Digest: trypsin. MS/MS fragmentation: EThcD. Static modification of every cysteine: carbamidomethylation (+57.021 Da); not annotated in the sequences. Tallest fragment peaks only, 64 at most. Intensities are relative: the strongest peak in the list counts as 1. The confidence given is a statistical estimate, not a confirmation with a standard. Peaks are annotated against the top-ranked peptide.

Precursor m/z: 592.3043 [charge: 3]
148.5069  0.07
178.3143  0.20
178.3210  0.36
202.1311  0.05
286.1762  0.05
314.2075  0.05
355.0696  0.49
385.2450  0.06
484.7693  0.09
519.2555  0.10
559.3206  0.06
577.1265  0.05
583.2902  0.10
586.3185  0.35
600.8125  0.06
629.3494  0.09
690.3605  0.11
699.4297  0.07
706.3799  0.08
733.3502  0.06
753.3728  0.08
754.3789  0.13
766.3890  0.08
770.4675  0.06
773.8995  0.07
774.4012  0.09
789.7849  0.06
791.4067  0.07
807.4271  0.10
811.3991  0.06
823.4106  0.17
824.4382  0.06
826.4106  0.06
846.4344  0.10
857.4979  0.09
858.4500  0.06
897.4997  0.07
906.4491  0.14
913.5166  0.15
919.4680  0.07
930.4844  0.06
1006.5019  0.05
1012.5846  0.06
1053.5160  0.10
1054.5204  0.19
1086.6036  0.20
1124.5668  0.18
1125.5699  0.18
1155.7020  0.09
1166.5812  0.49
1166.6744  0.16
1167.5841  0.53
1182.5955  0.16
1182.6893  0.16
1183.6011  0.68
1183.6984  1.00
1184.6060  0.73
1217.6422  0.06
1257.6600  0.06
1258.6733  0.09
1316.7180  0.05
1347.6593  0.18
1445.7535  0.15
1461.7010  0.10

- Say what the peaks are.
    773.90 y13²⁺
  202.13 z2
  930.48 z8
  1257.66 z11
  519.26 c4
  733.35 c6
  846.43 c7
  1347.66 c11
  1461.70 c12
  823.41 c14²⁺
  314.21 y3-NH3
  1258.67 z11+H
  811.40 b7-H2O
  774.40 y13²⁺ 13C

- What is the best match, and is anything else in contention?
  * IDSWDVLM(ox)KPENIAK, 98%

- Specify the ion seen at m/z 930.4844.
  m/z 930.4844 is labelled z8, which refers to the last 8 residues (MKPENIAK), charge 1+.